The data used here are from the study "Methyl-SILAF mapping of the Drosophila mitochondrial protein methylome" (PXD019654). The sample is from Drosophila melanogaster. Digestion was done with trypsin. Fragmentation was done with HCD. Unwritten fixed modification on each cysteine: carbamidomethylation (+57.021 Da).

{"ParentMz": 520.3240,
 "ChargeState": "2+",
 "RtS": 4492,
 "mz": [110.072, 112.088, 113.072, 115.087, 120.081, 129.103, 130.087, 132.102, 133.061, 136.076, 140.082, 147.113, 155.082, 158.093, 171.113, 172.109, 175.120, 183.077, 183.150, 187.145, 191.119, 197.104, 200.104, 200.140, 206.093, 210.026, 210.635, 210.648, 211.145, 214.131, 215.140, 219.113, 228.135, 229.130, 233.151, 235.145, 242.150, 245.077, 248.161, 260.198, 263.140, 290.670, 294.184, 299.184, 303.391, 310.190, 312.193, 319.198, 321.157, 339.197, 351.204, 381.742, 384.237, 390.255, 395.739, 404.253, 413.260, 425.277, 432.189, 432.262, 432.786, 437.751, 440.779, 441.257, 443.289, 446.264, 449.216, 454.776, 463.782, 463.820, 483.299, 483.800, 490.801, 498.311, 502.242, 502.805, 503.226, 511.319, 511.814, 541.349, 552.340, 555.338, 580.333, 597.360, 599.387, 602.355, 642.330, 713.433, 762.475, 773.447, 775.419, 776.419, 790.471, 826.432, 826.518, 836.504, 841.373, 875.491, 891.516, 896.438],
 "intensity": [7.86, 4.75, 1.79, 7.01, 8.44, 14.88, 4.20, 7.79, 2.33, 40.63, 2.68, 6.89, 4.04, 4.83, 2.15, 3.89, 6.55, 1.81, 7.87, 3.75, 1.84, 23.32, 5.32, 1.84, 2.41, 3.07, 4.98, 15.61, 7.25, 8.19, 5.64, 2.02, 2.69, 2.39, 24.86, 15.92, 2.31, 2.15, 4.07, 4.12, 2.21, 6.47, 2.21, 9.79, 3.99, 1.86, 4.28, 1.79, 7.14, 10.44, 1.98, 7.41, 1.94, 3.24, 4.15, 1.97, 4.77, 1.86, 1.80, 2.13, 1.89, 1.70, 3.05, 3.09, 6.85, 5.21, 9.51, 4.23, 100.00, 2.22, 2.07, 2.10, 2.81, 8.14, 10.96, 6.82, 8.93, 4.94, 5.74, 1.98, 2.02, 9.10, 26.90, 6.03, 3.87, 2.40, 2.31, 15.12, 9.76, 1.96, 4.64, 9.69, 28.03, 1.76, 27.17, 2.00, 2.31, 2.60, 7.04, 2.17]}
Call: GRLNRPLTL
Posterior probability: 0.99
PTMs: none
Calculated mass: 1038.6298 Da
Error: +3.5 ppm
Explained intensity: 37%
Bonds covered: 6 of 8
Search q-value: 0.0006
Protein's organism: Drosophila melanogaster
Peptide ends: one end was not made by the enzyme
Stretches of unproven order: G1-R2, P6-L7
Annotated peaks:
132.102: y1
233.151: y2
443.289: y4
599.387: y5
713.433: y6
826.518: y7
214.131: b2
441.257: b4
597.360: b5
299.184: b5 2+
404.253: b7 2+
454.776: b8 2+
215.140: y2-H2O
425.277: y4-H2O
483.299: y8-NH3 2+
197.104: b2-NH3
310.190: b3-NH3
580.333: b5-NH3
290.670: b5-NH3 2+
339.197: b6-NH3 2+
790.471: b7-NH3
395.739: b7-NH3 2+
891.516: b8-NH3
446.264: b8-NH3 2+
511.319: precursor-H2O 2+
511.814: precursor-NH3 2+
294.184: internal PLT-H2O
312.193: internal PLT
384.237: internal RLN
112.088: immonium R-NH3
483.800: y8-NH3 2+ isotope